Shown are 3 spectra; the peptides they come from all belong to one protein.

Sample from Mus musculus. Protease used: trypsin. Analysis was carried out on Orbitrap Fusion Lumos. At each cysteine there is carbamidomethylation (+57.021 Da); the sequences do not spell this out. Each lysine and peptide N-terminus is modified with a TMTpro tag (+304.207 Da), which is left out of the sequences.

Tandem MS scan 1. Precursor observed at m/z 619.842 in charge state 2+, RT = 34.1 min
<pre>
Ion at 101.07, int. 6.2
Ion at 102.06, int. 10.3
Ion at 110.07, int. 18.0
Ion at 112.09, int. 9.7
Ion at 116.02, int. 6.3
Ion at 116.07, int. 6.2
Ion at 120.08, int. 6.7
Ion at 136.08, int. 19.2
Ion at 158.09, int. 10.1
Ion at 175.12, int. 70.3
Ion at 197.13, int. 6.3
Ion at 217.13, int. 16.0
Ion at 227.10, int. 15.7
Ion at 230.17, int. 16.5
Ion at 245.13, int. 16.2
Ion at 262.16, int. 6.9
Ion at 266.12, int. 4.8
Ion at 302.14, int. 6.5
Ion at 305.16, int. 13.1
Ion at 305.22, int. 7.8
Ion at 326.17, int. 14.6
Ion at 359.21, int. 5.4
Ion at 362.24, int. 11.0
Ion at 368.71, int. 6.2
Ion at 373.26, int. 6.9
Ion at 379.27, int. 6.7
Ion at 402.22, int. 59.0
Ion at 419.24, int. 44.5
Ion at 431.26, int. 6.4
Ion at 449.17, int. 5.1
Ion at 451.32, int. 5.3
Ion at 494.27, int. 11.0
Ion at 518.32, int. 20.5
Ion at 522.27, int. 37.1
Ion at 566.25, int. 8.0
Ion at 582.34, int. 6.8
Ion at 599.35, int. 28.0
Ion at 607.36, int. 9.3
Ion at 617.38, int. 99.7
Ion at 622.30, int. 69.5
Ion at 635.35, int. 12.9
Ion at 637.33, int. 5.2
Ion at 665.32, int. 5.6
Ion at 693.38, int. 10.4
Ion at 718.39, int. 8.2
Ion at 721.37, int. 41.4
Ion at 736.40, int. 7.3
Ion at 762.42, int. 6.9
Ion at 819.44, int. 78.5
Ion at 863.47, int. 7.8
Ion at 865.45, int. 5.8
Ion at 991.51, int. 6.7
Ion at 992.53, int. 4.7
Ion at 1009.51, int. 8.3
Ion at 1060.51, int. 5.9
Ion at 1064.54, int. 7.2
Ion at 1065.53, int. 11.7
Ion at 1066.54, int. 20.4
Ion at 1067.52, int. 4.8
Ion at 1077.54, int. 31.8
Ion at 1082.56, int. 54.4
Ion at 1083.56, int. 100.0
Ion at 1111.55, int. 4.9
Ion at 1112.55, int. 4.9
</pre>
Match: DSDVVPFR
Conf.: 0.95
Could also be: none found
Labelled peaks:
m/z 112.09: R-NH3 immonium
m/z 120.08: F immonium
m/z 158.09: y1-NH3
m/z 175.12: y1
m/z 197.13: int VP
m/z 217.13: int PF-CO
m/z 245.13: int PF
m/z 302.14: int SDV
m/z 305.16: y2-NH3
m/z 305.22: cleaved tag
m/z 402.22: y3-NH3
m/z 419.24: y3
m/z 617.38: y5
m/z 622.30: b3
m/z 693.38: a4
m/z 721.37: b4
m/z 819.44: y7

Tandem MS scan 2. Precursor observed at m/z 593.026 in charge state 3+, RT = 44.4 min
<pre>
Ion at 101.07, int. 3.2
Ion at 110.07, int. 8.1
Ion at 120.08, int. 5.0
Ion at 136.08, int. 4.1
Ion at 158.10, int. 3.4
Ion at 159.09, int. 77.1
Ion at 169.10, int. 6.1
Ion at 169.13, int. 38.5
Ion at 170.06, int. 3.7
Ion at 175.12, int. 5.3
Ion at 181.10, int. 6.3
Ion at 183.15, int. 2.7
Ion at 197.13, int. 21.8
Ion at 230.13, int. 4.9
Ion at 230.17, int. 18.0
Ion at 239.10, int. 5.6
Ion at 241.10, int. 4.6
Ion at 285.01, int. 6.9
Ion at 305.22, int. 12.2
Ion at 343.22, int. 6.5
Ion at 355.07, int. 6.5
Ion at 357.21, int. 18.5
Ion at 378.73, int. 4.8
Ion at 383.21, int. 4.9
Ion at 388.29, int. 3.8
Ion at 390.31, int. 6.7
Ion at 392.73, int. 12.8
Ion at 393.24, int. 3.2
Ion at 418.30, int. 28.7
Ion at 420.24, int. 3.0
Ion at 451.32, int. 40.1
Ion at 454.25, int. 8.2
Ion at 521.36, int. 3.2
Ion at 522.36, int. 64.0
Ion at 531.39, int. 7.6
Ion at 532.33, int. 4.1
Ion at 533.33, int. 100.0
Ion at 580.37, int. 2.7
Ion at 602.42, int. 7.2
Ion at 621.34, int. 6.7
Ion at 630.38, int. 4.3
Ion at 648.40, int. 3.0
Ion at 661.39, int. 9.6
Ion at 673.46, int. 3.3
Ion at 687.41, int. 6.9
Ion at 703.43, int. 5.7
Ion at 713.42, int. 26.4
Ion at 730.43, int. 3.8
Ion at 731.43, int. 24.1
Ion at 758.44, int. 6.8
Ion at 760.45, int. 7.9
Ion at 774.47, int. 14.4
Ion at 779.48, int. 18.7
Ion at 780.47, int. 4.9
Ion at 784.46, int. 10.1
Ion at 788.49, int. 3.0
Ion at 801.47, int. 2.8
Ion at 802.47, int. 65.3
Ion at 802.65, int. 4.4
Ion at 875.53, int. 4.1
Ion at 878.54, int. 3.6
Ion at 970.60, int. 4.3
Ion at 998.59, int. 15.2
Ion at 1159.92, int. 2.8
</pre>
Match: LDPTAPVWAAK
Conf.: 0.99
Could also be: none found
Labelled peaks:
m/z 159.09: W immonium
m/z 169.10: int AP
m/z 169.13: int PV-CO
m/z 197.13: int PV
m/z 305.22: cleaved tag
m/z 383.21: int PVW
m/z 390.31: a1
m/z 418.30: b1
m/z 451.32: y1
m/z 454.25: int APVW
m/z 522.36: y2
m/z 533.33: b2
m/z 630.38: b3
m/z 703.43: a4
m/z 713.42: b4-H2O
m/z 731.43: b4
m/z 774.47: a5
m/z 779.48: y4
m/z 784.46: b5-H2O
m/z 802.47: b5
m/z 878.54: y5
m/z 970.60: a7
m/z 998.59: b7

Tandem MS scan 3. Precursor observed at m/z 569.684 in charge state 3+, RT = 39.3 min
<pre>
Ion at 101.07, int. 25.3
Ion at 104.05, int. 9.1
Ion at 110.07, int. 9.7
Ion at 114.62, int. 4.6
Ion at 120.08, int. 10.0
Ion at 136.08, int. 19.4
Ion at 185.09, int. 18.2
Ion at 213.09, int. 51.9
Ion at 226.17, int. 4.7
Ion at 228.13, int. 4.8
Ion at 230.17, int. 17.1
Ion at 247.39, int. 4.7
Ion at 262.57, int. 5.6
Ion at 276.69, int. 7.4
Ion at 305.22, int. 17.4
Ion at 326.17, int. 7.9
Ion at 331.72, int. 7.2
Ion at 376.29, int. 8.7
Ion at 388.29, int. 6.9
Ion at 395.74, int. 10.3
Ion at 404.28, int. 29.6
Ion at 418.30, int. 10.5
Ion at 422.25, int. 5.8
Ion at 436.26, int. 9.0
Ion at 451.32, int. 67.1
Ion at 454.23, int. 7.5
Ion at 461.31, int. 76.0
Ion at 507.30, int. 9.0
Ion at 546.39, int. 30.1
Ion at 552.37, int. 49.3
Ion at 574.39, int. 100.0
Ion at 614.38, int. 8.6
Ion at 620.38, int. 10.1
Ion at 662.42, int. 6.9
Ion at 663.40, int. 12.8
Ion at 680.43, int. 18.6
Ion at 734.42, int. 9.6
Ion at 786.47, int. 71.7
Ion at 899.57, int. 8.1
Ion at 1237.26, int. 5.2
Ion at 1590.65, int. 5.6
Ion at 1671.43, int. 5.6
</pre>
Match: VGIPDLQQTK
Conf.: 0.99
Could also be: none found
Labelled peaks:
m/z 101.07: Q immonium
m/z 185.09: int PD-CO
m/z 213.09: int PD
m/z 226.17: y1++
m/z 276.69: y2++
m/z 305.22: cleaved tag
m/z 326.17: int IPD
m/z 331.72: y3-H2O++
m/z 376.29: a1
m/z 395.74: y4-H2O++
m/z 404.28: b1
m/z 451.32: y1
m/z 454.23: int PDLQ
m/z 461.31: b2
m/z 546.39: a3
m/z 552.37: y2
m/z 574.39: b3
m/z 662.42: y3-H2O
m/z 663.40: y3-NH3
m/z 680.43: y3
m/z 786.47: b5

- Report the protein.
  SH3 and multiple ankyrin repeat domains protein 3 (Shank3, Q4ACU6).